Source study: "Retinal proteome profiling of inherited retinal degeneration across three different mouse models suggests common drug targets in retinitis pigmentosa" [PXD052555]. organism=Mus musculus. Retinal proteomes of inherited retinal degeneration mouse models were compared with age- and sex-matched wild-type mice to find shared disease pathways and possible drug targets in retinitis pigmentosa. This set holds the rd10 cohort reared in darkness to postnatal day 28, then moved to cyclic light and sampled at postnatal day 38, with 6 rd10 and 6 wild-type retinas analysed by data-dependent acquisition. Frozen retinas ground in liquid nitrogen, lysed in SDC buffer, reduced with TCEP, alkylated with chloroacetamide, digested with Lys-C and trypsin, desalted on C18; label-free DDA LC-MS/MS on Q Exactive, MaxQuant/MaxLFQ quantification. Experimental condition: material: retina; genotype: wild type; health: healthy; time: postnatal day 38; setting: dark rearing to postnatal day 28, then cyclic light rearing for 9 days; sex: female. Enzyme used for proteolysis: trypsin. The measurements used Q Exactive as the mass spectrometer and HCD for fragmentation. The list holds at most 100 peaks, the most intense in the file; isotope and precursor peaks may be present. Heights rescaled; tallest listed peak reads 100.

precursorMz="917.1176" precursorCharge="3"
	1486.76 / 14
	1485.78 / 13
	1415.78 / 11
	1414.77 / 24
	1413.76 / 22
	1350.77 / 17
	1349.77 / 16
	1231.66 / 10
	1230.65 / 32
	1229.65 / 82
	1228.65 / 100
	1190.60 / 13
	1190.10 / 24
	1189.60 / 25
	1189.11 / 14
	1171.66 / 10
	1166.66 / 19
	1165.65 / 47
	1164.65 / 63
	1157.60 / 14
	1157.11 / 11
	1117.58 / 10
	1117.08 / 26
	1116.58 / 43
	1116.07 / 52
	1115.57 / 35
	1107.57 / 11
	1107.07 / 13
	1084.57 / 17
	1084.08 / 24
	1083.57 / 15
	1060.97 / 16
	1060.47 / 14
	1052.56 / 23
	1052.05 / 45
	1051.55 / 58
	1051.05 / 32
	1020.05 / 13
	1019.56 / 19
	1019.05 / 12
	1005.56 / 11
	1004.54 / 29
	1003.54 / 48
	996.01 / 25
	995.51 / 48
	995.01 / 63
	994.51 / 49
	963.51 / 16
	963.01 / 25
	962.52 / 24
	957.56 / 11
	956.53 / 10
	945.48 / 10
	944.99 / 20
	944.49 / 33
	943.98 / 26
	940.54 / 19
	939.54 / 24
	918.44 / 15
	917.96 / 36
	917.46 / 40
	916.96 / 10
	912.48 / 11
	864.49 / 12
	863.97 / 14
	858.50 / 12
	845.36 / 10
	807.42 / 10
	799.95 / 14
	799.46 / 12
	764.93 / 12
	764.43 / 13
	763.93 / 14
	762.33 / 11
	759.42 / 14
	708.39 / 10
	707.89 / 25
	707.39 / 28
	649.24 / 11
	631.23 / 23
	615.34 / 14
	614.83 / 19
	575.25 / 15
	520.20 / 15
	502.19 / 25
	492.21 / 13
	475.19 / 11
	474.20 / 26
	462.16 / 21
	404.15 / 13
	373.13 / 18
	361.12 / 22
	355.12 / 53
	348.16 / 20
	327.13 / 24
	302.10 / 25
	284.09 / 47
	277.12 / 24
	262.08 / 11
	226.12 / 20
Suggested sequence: EGDAFELTC(+57.02)EAIGKPQPVM(+15.99)VTWVR
ID confidence: 0.99
Molecular formula: C121H189N31O38S2; Calculated mass: 2748.3251 Da; Precursor mass error: +2.1 ppm; Intensity explained: 79%; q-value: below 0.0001; From protein: Cell adhesion molecule 1 (Cadm1, Q8R5M8); Taxon: Mus musculus
Peak annotations:
mz,ion
226.12,int. PQ
262.08,int. TC(+57.02)
277.12,int. FE
284.09,b_3-H2O
302.10,b_3
355.12,b_4-H2O
361.12,int. C(+57.02)EA
373.13,b_4
462.16,int. TC(+57.02)EA
474.20,int. C(+57.02)EAI
492.21,a_5
502.19,b_5-H2O
520.20,b_5
614.83,y_10²⁺
631.23,b_6-H2O
649.24,b_6
707.39,y_12²⁺
707.89,y_12²⁺+i
708.39,y_12²⁺+2i
762.33,b_7
763.93,y_13²⁺
764.43,y_13²⁺+i
764.93,y_13²⁺+2i
807.42,y_6
845.36,b_8-H2O
863.97,y_15²⁺
939.54,y_8-CH4SO
940.54,y_8-CH4SO+i
943.98,y_16²⁺
944.49,y_16²⁺+i
944.99,y_16²⁺+2i
945.48,y_16²⁺+3i
994.51,y_17²⁺
995.01,y_17²⁺+i
995.51,y_17²⁺+2i
996.01,y_17²⁺+3i
1003.54,y_8
1004.54,y_8+i
1019.05,y_18-CH4SO²⁺
1051.05,y_18²⁺
1051.55,y_18²⁺+i
1052.05,y_18²⁺+2i
1052.56,y_18²⁺+3i
1083.57,y_19-CH4SO²⁺
1084.08,y_19-CH4SO²⁺+i
1084.57,y_19-CH4SO²⁺+2i
1107.07,y_19-NH3²⁺
1107.57,y_19-NH3²⁺+i
1115.57,y_19²⁺
1116.07,y_19²⁺+i
1116.58,y_19²⁺+2i
1117.08,y_19²⁺+3i
1157.11,y_20-CH4SO²⁺
1157.60,y_20-CH4SO²⁺+i
1164.65,y_10-CH4SO
1165.65,y_10-CH4SO+i
1166.66,y_10-CH4SO+2i
1189.11,y_20²⁺
1189.60,y_20²⁺+i
1190.10,y_20²⁺+2i
1190.60,y_20²⁺+3i
1228.65,y_10
1229.65,y_10+i
1230.65,y_10+2i
1231.66,y_10+3i
1349.77,y_12-CH4SO
1350.77,y_12-CH4SO+i
1413.76,y_12
1414.77,y_12+i
1415.78,y_12+2i
Probably co-isolated: M(+15.99)SINAEDVVVGDLVEVK, 2+, precursor 916.97. Ions: b_3 348.16, y_7 759.42, y_8 858.50, y_9 957.56, y_11 1171.66, y_14 1485.78